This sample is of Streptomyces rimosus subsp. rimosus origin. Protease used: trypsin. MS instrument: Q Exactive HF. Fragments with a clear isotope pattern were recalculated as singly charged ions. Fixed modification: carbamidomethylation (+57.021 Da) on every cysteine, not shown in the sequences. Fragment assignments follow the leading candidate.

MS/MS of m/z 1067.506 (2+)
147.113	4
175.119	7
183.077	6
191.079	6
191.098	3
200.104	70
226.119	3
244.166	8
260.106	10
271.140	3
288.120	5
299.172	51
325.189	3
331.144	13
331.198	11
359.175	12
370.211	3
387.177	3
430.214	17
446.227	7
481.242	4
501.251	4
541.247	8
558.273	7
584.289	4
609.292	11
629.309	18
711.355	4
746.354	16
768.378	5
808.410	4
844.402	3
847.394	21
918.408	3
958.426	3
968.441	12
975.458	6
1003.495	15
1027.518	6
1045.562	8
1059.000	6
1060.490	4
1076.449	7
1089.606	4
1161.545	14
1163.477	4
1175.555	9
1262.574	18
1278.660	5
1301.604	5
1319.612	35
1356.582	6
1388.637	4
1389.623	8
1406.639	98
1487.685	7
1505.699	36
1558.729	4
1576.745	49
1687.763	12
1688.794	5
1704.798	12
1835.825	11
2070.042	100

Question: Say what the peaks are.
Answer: 1406.639 y12 | 200.104 b2 | 299.172 b3 | 1576.745 y14 | 1505.699 y13 | 1319.612 y11 | 847.394 y7 | 1262.574 y10 | 629.309 b6 | 430.214 b4 | 746.354 y6 | 1161.545 y9 | 331.144 int(MQA) | 1687.763 y15-NH3 | 359.175 int(QVM) | 1704.798 y15 | 609.292 y5 | 331.198 y3 | 1835.825 y16 | 260.106 int(MQ) | 1389.623 y12-NH3 | 541.247 b5-NH3 | 244.166 y2 | 1487.685 y13-H2O | 558.273 b5 | 446.227 y4 | 183.077 b2-NH3 | 1059.000 parent-NH3++ | 975.458 y8 | 1688.794 b15 | 1301.604 y11-H2O | 1558.729 y14-H2O | 711.355 b7-NH3 | 147.113 y1 | 958.426 y8-NH3 | 844.402 y15-NH3++

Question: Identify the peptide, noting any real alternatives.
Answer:
1. AQVMQAVSGTWQTHYDSPK (prob. 99%)

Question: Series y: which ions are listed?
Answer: y1, y2, y3, y4, y5, y6, y7, y8, y9, y10, y11, y12, y13, y14, y15 and y16.

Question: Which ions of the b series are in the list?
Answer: b2, b3, b4, b5, b6 and b15.

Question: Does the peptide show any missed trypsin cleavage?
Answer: No, none.

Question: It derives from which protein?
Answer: Uncharacterized protein (SRIMR7_38450, A0ABY3ZE60), residues 150 to 168.